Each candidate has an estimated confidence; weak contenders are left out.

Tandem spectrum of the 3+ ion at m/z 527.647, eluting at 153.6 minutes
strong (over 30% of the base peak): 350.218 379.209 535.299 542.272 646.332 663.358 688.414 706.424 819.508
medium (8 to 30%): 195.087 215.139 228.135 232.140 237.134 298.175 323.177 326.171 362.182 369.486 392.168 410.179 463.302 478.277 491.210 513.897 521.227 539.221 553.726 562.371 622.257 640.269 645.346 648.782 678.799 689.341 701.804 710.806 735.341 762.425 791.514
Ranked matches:
#1 VHIIVSGLVQGVGFR, near certain
Molecular formula: C73H121N21O18 | Cleavages seen: 10 of 14 | Protein match: Acylphosphatase (acyP, Q8KG42) | Position in protein: 6-20 | Measured neutral mass: 1579.919 Da
Explained peaks:
379.209 → y3
478.277 → y4
535.299 → y5
663.358 → y6
762.425 → y7
237.134 → b2
350.218 → b3
463.302 → b4
562.371 → b5
706.424 → b7
819.508 → b8
362.182 → y3-NH3
646.332 → y6-NH3
688.414 → b7-H2O
791.514 → a8
228.135 → int(VQ)

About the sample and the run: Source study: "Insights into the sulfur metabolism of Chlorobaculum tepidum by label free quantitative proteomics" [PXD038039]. The sample comes from Chlorobaculum tepidum TLS. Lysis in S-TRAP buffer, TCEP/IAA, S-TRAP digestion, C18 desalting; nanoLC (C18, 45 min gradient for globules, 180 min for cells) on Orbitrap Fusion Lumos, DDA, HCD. Conditions of this sample: material: whole cell lysate; time: 20 hours post incubation. Digestion of the proteins employed trypsin. Acquired with HCD fragmentation.